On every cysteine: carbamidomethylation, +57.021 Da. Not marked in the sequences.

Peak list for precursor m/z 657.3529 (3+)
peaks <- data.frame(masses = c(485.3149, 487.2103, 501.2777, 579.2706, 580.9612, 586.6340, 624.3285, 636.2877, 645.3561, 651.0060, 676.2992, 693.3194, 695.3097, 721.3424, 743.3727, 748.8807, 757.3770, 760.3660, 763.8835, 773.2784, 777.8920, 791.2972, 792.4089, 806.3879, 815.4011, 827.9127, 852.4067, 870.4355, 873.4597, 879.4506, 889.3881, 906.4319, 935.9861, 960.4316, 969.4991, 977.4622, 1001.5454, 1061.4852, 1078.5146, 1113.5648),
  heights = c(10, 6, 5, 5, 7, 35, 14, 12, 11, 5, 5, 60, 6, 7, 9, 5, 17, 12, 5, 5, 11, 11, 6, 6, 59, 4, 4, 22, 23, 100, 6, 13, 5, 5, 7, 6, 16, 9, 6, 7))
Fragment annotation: 485.31 (y5), 760.37 (y7 +DC), 873.46 (y8 +L), 1001.55 (y9 +K), 501.28 (y9 2+), 815.40 (y15 2+), 879.45 (y16 2+ +K), 586.63 (y16 3+), 935.99 (y17 2+ +I), 624.33 (y17 3+), 870.44 (b8), 969.50 (b9 +V), 743.37 (b13 2+), 748.88 (y14-H2O 2+), 806.39 (y15-H2O 2+)
Rank 1: VIKDENGNVKLDCPAIGK
Reliability: 0.90
PTMs: only the fixed ones
Formula: C84H144N24O28S
Monoisotopic mass: 1969.0303 Da
Mass error: +3.4 ppm
Explained intensity: 58%
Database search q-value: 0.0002
Neutral mass: 1969.037 Da
Order not fixed by the main ion series: D4-N8, D12-C13, P14-K18
Likely co-fragmented peptide: M(+15.99)VGENNEVTANVGGGSSSNK, charge 3, m/z 656.30; its peaks: 579.27 (y6), 693.32 (y8), 906.43 (y10), 977.46 (y11), 1078.51 (y12)

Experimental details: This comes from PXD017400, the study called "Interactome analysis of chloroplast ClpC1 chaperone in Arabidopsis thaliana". Taxon: Arabidopsis thaliana. The sample: material: rosette leaf, StrepTactin affinity eluate. enzyme=trypsin. Instrument = Q Exactive.